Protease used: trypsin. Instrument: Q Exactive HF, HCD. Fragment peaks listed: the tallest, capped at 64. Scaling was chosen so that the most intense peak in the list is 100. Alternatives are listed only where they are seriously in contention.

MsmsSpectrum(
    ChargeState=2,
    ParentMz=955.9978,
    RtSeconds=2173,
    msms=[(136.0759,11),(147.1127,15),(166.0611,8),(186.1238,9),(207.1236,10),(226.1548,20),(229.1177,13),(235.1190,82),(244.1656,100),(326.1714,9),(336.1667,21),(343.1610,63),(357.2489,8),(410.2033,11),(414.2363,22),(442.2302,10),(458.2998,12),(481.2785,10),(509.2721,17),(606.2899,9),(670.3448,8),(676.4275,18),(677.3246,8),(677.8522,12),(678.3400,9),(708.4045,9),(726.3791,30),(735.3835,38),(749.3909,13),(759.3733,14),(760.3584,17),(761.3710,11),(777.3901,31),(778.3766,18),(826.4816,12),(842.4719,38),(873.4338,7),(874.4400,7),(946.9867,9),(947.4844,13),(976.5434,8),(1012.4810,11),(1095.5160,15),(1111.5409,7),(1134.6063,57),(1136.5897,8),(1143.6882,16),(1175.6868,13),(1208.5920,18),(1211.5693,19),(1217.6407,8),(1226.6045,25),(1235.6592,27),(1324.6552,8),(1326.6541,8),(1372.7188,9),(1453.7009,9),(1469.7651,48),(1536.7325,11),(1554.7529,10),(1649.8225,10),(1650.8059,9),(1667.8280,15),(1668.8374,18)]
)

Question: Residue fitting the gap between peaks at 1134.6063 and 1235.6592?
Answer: They sit 101.0529 apart, and that matches threonine (T) (residue mass 101.0477).

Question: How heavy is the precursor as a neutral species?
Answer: Neutral mass = 2 × (m/z − 1.00728) = 1909.981 Da.

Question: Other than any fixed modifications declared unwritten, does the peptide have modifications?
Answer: Modifications to report: none.

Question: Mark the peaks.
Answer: Y immonium at 136.0759, y1+ at 147.1127, int(PH-CO) at 207.1236, y2-H2O+ at 226.1548, b2+ at 229.1177, int(PH) at 235.1190, y2+ at 244.1656, int(PHT) at 336.1667, b3+ at 343.1610, y3+ at 357.2489, a4+ at 414.2363, b4+ at 442.2302, y4+ at 458.2998, b11++ at 606.2899, y12-H2O++ at 677.8522, y12-NH3++ at 678.3400, y13-H2O++ at 726.3791, y13++ at 735.3835, a7+ at 749.3909, b7-H2O+ at 759.3733, b7-NH3+ at 760.3584, b7+ at 777.3901, b8+ at 874.4400, p-H2O++ at 946.9867, p-NH3++ at 947.4844, y10+ at 1134.6063, b11+ at 1211.5693, y11-H2O+ at 1217.6407, y11+ at 1235.6592, b12+ at 1324.6552, y12+ at 1372.7188, b13+ at 1453.7009, y13+ at 1469.7651, b14-H2O+ at 1536.7325, b14+ at 1554.7529, b15-H2O+ at 1649.8225, b15-NH3+ at 1650.8059, b15+ at 1667.8280, b15+ isotope at 1668.8374

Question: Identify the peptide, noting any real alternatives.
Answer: LDNVPHTPSSYIETLPK
Probability: 0.99